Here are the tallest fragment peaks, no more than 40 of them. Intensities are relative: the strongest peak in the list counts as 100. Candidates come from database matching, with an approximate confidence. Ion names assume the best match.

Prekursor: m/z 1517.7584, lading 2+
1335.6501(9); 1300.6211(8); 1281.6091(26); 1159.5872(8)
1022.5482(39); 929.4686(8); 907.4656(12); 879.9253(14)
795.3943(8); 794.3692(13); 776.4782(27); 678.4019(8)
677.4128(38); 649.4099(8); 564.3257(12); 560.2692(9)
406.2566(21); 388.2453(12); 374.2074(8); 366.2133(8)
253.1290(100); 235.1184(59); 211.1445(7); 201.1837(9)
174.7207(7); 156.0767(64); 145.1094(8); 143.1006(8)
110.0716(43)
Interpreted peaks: 156.0767 y1, 253.1290 y2, 366.2133 y3, 1159.5872 y10, 406.2566 b1, 564.3257 b3, 677.4128 b4, 776.4782 b5, 1022.5482 b7, 1281.6091 b10, 235.1184 y2-H2O, 879.9253 b15-H2O 2+, 929.4686 b16-H2O 2+, 211.1445 internal-PI, 374.2074 internal-PIY, 560.2692 internal-PIYEG, 110.0716 imm H
Top hit: (itraq8)-TTGIVMDSGDGVTHTVPIYEGYALPH
Confidence: strong, 90%
Mods: an iTRAQ 8-plex tag on the N-terminus
Elemental formula: C128[13C]7H208N33[15N]O43S
Precursor error: -1.3 ppm
Matched intensity: 82%
Specificity: one end was not made by the enzyme

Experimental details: Organism of origin: Ctenopharyngodon idella. Grass carp were immunised with a targeted-epitope gene vaccine against Vibrio mimicus and the host proteome was compared with a control using iTRAQ labelling. The samples were the same as those used for RNA sequencing. Proteolysis was carried out with trypsin. Acquired on Q Exactive.